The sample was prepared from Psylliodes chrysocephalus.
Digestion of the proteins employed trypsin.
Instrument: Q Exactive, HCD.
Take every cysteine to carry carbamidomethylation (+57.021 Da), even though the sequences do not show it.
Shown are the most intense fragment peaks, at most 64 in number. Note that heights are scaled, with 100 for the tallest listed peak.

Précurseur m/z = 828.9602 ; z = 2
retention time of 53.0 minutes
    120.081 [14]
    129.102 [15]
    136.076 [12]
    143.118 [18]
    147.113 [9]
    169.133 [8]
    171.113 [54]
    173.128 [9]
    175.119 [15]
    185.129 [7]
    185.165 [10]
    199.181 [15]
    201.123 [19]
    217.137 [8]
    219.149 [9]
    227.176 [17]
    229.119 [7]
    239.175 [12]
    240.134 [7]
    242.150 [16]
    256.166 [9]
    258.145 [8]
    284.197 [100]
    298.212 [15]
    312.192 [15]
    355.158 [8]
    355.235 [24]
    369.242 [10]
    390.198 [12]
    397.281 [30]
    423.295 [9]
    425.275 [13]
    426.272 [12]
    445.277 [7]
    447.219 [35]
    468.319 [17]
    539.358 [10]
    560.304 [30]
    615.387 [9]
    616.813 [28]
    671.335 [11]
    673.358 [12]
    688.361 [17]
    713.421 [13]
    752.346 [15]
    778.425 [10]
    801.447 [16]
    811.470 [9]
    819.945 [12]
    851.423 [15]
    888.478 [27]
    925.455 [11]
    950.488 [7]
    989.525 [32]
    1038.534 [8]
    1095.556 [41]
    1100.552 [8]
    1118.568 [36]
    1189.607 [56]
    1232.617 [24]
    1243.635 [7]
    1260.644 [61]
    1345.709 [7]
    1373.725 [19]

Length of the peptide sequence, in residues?
Its length is 16 residues.

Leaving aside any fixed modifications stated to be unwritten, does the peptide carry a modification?
No, none to report.

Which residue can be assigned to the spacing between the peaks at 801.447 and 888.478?
The step is 87.031; serine (S) has residue mass 87.032 and matches it.

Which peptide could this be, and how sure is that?
AVLLAAETSLQLGNEK 99%

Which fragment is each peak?
147.113 = y1; 390.198 = y3; 447.219 = y4; 560.304 = y5; 688.361 = y6; 801.447 = y7; 888.478 = y8; 989.525 = y9; 1118.568 = y10; 1189.607 = y11; 1260.644 = y12; 1373.725 = y13; 171.113 = b2; 284.197 = b3; 397.281 = b4; 468.319 = b5; 539.358 = b6; 129.102 = y1-H2O; 258.145 = y2-H2O; 671.335 = y6-NH3; 1100.552 = y10-H2O; 143.118 = a2; 173.128 = int. SL-CO; 185.129 = int. LA; 199.181 = int. LL-CO; 201.123 = int. SL; 227.176 = int. LL; 242.150 = int. LQ; 256.166 = int. LAA; 298.212 = int. LLA; 355.235 = int. LQL